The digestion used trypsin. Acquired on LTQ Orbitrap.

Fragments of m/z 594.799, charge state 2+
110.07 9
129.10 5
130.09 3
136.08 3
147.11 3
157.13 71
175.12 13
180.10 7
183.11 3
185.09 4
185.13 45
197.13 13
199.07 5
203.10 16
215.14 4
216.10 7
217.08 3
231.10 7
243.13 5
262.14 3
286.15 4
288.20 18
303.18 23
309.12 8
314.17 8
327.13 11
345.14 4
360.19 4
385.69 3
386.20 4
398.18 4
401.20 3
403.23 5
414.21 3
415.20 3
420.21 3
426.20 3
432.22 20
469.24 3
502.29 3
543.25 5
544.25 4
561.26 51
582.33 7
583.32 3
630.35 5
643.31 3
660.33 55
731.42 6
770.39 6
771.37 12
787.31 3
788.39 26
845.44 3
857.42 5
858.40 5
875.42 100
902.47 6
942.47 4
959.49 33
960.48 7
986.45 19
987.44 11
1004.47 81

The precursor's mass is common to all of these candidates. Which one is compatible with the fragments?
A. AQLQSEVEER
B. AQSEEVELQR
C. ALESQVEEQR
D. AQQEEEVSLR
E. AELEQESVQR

Option C. In terms of matched b and y ions, the counts are 1 for A, 3 for B, 11 for C, 2 for D and 4 for E.

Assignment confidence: secure, 99%
Identified fragments:
a2: 157.13
y1: 175.12
b2: 185.13
internal ES-H2O: 199.07
internal LE-CO: 215.14
internal SQ: 216.10
internal ES: 217.08
internal LE: 243.13
y2-NH3: 286.15
y2: 303.18
b3: 314.17
internal ESQ-H2O: 327.13
internal ESQ: 345.14
y6-H2O++: 385.69
b4: 401.20
y3-H2O: 414.21
y3-NH3: 415.20
y3: 432.22
y4-H2O: 543.25
y4: 561.26
y5-NH3: 643.31
y5: 660.33
y6-H2O: 770.39
y6-NH3: 771.37
y6: 788.39
y7-H2O: 857.42
y7-NH3: 858.40
y7: 875.42
y8-H2O: 986.45
y8-NH3: 987.44
y8: 1004.47